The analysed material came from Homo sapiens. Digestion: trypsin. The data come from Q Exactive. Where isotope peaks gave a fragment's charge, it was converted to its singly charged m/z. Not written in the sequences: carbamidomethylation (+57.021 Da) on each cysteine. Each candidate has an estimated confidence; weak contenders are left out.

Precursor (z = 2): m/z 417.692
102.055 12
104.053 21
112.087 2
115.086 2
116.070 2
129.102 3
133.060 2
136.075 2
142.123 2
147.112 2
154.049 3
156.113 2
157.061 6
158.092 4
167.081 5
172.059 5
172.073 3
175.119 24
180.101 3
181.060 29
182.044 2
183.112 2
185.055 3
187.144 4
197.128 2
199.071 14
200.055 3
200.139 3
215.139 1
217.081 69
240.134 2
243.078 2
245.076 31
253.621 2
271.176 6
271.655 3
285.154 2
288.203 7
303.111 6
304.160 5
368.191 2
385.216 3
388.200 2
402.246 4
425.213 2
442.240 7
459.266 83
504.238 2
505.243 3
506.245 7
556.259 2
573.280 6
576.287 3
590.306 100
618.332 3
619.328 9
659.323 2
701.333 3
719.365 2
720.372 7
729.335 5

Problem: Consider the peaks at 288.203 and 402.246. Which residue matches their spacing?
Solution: The spacing of 114.043 matches asparagine (N), whose residue mass is 114.043.

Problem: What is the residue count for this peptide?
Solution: Peptide length = 7 residues.

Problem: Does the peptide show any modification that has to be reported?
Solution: Negative.

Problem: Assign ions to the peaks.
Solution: 175.12 y1, 288.20 y2, 402.25 y3, 459.27 y4, 590.31 y5, 245.08 b2, 158.09 y1-NH3, 271.18 y2-NH3, 385.22 y3-NH3, 442.24 y4-NH3, 573.28 y5-NH3, 701.33 y6-H2O, 217.08 a2, 172.07 internal GN, 285.15 internal GNL, 303.11 internal MGN, 102.06 imm(E), 104.05 imm(M), 112.09 imm(R-NH3)

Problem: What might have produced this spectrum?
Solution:
1. DEMGNLR | 99%

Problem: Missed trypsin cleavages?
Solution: Zero missed sites.

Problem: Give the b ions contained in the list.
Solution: b2.

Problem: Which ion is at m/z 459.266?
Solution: m/z 459.266 is due to y4, that is, the last 4 residues (GNLR), charge 1+.

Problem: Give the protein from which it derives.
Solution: Choline/ethanolamine kinase (CHKB, Q9Y259), residues 220 to 226.